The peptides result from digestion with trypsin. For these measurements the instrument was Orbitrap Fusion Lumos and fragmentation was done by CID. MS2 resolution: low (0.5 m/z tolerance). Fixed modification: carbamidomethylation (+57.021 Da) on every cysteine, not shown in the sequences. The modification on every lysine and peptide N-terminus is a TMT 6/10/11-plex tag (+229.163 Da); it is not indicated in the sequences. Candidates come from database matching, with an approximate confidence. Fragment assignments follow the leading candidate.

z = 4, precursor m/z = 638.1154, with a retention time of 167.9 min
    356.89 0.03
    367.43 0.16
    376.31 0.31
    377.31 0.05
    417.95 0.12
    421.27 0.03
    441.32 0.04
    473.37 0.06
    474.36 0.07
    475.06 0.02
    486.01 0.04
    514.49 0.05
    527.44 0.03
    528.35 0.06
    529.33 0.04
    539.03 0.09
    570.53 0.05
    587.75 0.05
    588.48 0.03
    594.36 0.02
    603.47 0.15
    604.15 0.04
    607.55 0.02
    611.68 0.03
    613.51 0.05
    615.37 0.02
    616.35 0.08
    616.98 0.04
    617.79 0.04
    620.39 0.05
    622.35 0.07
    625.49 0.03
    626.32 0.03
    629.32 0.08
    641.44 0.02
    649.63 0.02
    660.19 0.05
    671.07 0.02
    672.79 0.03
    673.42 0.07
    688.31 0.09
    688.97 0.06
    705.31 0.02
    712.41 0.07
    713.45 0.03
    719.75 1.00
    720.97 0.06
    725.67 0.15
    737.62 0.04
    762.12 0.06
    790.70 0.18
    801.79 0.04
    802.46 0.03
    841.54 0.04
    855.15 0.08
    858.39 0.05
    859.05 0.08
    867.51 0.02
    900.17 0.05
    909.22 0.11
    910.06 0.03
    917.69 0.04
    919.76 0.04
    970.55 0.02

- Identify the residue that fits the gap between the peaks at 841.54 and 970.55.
  The residue mass of glutamate (E) is 129.04, which matches the gap of 129.01.

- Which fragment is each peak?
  {"376.31": "y1 +K", "367.43": "y2++ +K", "417.95": "y3++ +T", "539.03": "y5++ +EI", "603.47": "y6++ +E", "688.31": "y8++ +GL", "790.70": "y10++ +GM[Oxidation]", "528.35": "b4", "641.44": "b5 +L", "712.41": "b6 +A", "841.54": "b7 +E", "970.55": "b8 +E", "909.22": "b16++", "377.31": "y1 isotope", "713.45": "b6 isotope"}

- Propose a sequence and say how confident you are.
  VAGALAEEGM[Oxidation]GLEEITKK
Chance of being right: 99%

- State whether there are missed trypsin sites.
  1 missed: after K17.

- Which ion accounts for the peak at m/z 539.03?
  m/z 539.03 is due to y5++, that is, the last 5 residues (EITKK), charge 2+.

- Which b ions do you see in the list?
  b4, b5, b6, b7, b8 and b16.

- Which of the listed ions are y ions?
  y1, y2, y3, y5, y6, y8 and y10.